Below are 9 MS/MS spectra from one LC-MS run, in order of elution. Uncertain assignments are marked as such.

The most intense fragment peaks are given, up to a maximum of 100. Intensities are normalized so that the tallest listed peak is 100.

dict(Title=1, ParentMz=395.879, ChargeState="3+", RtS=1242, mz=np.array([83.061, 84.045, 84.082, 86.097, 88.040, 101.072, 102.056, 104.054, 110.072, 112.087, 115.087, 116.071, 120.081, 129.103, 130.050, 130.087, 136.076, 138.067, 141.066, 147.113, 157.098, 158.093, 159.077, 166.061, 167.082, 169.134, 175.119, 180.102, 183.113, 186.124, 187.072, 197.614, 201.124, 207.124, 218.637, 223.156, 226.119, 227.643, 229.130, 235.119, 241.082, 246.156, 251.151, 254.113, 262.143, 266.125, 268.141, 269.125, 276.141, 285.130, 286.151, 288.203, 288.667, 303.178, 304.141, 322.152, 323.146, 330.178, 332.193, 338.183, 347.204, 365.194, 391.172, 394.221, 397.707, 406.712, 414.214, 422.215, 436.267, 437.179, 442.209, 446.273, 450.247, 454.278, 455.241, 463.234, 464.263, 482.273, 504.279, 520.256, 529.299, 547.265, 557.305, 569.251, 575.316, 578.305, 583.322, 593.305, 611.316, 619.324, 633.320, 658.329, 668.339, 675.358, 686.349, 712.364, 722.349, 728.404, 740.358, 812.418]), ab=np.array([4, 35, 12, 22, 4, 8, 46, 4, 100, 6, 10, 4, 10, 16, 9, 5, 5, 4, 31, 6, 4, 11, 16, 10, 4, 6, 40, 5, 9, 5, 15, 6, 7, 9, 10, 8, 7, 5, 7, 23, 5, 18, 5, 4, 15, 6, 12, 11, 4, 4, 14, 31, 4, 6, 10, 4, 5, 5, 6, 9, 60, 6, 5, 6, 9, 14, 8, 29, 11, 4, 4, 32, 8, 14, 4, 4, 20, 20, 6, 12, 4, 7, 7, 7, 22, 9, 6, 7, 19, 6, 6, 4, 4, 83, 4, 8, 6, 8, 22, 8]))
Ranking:
* ERPVEEVTAR - 0.99
Formula: C49H84N16O18
From protein: MICOS complex subunit MIC60 (IMMT, A0A671VUM2)
Protein positions: 205-214
Taxon: Sparus aurata
Neutral mass: 1184.615 Da
Peak labels: 175.119 y1, 246.156 y2, 347.204 y3, 446.273 y4, 575.316 y5, 286.151 b2, 482.273 b4, 611.316 b5, 740.358 b6, 158.093 y1-17, 229.130 y2-17, 330.178 y3-17, 557.305 y5-18, 686.349 y6-18, 268.141 b2-18, 269.125 b2-17, 365.194 b3-18, 464.263 b4-18, 593.305 b5-18, 722.349 b6-18, 102.056 a1, 454.278 a4, 583.322 a5, 712.364 a6, 84.045 Imm-E-18, 112.087 Imm-R-17
Probable co-eluting peptide: ADSPHPQFQR (3+), giving 187.072 b2, 303.178 y2, 450.247 y3, 578.305 y4, 675.358 y5, 812.418 y6

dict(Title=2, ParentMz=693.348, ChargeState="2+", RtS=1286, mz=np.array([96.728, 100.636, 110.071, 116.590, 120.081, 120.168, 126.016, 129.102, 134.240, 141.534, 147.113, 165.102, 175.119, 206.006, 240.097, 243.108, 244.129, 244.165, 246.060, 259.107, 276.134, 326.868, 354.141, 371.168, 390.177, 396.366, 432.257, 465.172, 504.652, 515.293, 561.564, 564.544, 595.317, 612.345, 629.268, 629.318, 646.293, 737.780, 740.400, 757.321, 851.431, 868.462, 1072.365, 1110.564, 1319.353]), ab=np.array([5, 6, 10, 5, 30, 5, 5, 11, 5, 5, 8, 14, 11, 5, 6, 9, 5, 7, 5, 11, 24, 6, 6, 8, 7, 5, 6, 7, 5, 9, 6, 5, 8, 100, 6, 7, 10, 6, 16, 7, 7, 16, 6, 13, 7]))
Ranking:
* FQNQQQPPTAAR - 0.99
Formula: C59H92N20O19
From protein: mRNA decay activator protein ZFP36 (zgc:162730, A0A671XU42)
Protein positions: 227-238
Taxon: Sparus aurata
Neutral mass: 1384.681 Da
Peak labels: 175.119 y1, 515.293 y5, 612.345 y6, 740.400 y7, 868.462 y8, 1110.564 y10, 276.134 b2, 390.177 b3, 646.293 b5, 595.317 y6-17, 851.431 y8-17, 259.107 b2-17, 629.268 b5-17, 757.321 b6-17, 243.108 internal QN, 244.129 internal TAA, 371.168 internal QNQ, 120.081 Imm-F

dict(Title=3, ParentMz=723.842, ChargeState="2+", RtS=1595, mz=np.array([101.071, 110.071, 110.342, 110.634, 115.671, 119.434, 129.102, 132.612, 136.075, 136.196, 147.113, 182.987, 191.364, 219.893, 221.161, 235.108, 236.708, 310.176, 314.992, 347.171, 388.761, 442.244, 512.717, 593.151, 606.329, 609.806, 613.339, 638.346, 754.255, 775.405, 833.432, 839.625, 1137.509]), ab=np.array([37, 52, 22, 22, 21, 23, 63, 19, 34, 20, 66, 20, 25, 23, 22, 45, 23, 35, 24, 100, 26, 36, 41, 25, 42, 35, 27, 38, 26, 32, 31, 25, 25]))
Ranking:
* DFNTHGHSGALYK - 0.90
Formula: C64H91N19O20
From protein: C-type lectin domain family 4 member M-like (LOC115566268, A0A671U6R0)
Protein positions: 23-35
Taxon: Sparus aurata
Neutral mass: 1445.669 Da
Peak labels: 147.113 y1, 310.176 y2, 638.346 y6, 775.405 y7, 512.717 b10^2+, 1137.509 b11, 129.102 y1-18, 235.108 a2, 110.071 Imm-H, 136.075 Imm-Y

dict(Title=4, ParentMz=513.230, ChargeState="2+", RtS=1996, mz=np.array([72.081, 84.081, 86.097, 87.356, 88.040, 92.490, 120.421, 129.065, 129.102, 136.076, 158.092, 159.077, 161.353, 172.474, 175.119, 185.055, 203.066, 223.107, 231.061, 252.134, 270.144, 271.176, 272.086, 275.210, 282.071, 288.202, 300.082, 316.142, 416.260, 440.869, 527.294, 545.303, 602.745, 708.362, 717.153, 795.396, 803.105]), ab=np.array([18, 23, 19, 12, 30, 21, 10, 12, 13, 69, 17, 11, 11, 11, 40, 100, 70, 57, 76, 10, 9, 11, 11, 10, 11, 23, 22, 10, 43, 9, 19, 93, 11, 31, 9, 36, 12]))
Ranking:
* DDSYEQIR - 0.99
Formula: C42H64N12O18
From protein: Proproteinase E-like (LOC115591486, A0A671WL09)
Protein positions: 92-99
Taxon: Sparus aurata
Neutral mass: 1024.445 Da
Peak labels: 175.119 y1, 288.202 y2, 416.260 y3, 545.303 y4, 708.362 y5, 795.396 y6, 231.061 b2, 158.092 y1-17, 271.176 y2-17, 527.294 y4-18, 300.082 b3-18, 88.040 a1, 203.066 a2, 86.097 Imm-L/I, 136.076 Imm-Y

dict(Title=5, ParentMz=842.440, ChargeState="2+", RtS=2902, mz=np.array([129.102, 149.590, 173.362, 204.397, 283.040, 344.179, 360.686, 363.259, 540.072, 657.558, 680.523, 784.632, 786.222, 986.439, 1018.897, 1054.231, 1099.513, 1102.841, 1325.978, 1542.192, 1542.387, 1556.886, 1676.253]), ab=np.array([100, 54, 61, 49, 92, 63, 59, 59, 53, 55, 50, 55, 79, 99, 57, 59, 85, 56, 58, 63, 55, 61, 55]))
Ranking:
* KLTEIINMDHENVK - 0.60
* another sequence or form - 0.40
Neutral mass: 1682.865 Da
Peak labels: 986.439 y8, 1099.513 y9, 129.102 y1-18

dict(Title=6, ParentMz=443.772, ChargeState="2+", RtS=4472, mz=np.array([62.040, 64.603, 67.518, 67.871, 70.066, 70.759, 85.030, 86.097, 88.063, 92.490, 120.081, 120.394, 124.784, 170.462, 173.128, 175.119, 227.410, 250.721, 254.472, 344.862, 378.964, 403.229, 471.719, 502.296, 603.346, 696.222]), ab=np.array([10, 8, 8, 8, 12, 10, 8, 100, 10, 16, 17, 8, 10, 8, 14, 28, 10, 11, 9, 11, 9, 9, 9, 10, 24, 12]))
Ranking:
* LGLTVLDR - 0.98
Formula: C39H71N11O12
From protein: STEAP family member 4 (STEAP4, A0A671TTR3)
Protein positions: 186-193
Taxon: Sparus aurata
Neutral mass: 885.529 Da
Peak labels: 175.119 y1, 403.229 y3, 502.296 y4, 603.346 y5, 86.097 Imm-L/I

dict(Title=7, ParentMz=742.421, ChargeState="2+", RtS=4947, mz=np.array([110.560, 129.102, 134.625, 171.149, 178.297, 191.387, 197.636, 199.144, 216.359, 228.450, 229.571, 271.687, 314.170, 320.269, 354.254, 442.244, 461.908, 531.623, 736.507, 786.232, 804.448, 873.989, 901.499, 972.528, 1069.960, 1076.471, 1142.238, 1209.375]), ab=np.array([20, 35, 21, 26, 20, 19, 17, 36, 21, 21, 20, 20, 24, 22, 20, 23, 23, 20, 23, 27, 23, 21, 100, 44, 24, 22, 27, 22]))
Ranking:
* VVVDVAPPSVSSSKL - 0.90
Formula: C66H114N16O22
From protein: 15-oxoprostaglandin 13-reductase (PTGR3, A0A671WLQ8)
Protein positions: 390-404
Taxon: Sparus aurata
Neutral mass: 1482.827 Da
Peak labels: 804.448 y8, 901.499 y9, 972.528 y10, 199.144 b2, 442.244 y9-18^2+, 171.149 a2, 314.170 internal VVD

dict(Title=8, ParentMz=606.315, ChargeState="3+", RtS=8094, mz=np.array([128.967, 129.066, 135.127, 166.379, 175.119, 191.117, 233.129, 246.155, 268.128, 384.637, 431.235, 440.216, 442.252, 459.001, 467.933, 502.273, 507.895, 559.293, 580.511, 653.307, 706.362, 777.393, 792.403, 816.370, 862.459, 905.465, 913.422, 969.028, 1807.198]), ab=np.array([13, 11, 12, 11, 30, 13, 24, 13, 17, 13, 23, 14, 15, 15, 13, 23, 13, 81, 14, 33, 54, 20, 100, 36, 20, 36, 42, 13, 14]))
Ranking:
* ENTINQLVGAAFGAAGQR - 0.45
* ENTLNQLVGAAFGAAGQR - 0.45
Neutral mass: 1815.923 Da
Peak labels for the leading candidate: 175.119 y1, 431.235 y4, 502.273 y5, 559.293 y6, 706.362 y7, 777.393 y8, 905.465 y10, 440.216 b4-18

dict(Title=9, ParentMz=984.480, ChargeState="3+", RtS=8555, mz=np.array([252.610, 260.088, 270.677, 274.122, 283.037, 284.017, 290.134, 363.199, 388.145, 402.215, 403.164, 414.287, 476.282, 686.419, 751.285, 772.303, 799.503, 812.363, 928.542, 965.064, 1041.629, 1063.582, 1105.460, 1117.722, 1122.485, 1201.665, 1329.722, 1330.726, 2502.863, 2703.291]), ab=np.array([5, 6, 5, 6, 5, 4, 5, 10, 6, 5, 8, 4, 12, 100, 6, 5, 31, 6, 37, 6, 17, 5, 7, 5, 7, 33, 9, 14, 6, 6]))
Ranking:
* VSGWGNTM(ox)SSVSGDQLQC(cam)LEIPILSTR - 0.90
Formula: C124H203N35O44S2
Neutral mass: 2950.418 Da
Peak labels: 363.199 y3, 476.282 y4, 686.419 y6, 799.503 y7, 928.542 y8, 1041.629 y9, 1201.665 y10, 1329.722 y11, 1122.485 b11, 1105.460 b11-17, 260.088 internal SGD, 274.122 internal C(cam)L, 388.145 internal SGDQ, 403.164 internal C(cam)LE, 1330.726 y11 iso1

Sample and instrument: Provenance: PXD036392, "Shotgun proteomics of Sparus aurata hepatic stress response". The sample derives from Sparus aurata. The proteins had been digested by trypsin. Data were collected on Q Exactive.